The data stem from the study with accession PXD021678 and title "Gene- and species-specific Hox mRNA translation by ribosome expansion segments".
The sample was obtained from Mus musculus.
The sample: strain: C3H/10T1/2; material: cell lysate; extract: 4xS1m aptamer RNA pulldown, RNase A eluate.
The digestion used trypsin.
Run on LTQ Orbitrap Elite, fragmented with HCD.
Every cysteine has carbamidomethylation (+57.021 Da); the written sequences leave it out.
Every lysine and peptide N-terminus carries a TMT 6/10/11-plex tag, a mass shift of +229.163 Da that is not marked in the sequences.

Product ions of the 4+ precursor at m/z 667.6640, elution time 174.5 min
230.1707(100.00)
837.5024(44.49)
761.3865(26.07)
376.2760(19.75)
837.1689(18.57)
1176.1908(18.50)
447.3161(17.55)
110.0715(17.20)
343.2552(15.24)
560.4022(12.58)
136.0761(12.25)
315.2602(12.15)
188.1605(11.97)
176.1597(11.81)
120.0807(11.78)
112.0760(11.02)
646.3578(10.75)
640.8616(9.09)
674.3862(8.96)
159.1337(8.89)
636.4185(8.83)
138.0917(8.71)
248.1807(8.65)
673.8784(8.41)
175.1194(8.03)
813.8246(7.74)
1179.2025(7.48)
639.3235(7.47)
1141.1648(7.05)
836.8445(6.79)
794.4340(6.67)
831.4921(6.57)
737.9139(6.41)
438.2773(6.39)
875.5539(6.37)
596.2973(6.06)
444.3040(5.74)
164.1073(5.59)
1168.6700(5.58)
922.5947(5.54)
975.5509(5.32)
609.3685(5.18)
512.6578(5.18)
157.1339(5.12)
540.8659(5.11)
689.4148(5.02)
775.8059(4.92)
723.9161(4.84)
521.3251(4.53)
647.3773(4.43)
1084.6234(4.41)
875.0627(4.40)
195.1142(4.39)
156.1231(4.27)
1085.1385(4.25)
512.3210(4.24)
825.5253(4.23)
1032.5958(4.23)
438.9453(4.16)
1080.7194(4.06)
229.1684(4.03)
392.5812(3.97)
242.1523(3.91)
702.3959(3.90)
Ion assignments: 376.28 y1 | 447.32 y2 | 560.40 y3 | 1080.72 y5 | 540.87 y5^2+ | 636.42 y10^3+ | 775.81 y14^3+ | 343.26 b1 | 444.30 b2 | 646.36 b4 | 761.39 b5 | 609.37 b7^2+ | 673.88 b8^2+ | 737.91 b9^2+ | 315.26 a1 | 136.08 Y immonium | 230.17 cleaved tag | 674.39 b8^2+ M+1
Leading candidate: LTSDDVKEQIYKLAK 90%
Precursor mass error: +8.9 ppm; Share of listed intensity explained: 44%; Backbone bonds with an ion: 11 of 14; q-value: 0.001; Source protein: Small ribosomal subunit protein uS15 (Rps13, P62301); Position in protein: 28-42; Organism: Mus musculus; Observed mass: 2666.627 Da; Residues the ladder does not order: S3-D4, V6-K7, Y11-K12